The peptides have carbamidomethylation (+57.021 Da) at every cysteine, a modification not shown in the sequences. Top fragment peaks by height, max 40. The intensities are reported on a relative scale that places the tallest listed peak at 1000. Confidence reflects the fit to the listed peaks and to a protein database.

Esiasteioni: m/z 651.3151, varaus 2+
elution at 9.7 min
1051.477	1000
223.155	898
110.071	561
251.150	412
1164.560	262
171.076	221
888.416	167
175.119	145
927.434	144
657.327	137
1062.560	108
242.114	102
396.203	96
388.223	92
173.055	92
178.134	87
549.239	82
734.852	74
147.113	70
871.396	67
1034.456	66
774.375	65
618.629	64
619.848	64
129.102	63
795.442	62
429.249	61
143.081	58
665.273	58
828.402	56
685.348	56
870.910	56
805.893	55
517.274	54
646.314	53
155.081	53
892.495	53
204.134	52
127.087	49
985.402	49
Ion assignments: 110.071 = imm. H; 175.119 = y1; 223.155 = a2; 251.150 = b2; 396.203 = b3-H2O; 517.274 = y4; 646.314 = y5; 774.375 = y6; 871.396 = y7-NH3; 888.416 = y7; 1034.456 = y8-NH3; 1051.477 = y8; 1164.560 = y9
Matches:
* HIYNQEENVR	99%
Molecular formula: C55H84N18O19; Calculated mass: 1300.6160 Da; Error: -0.3 ppm; Bond coverage: 7 of 9; Protein's organism: Bos taurus; Precursor neutral mass: 1300.616 Da

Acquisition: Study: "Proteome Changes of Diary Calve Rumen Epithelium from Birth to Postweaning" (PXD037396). The sample comes from Bos taurus. Experimental condition: strain: Holstein; material: rumen epithelium. enzyme=trypsin. Fragmentation: HCD; instrument: Q Exactive HF.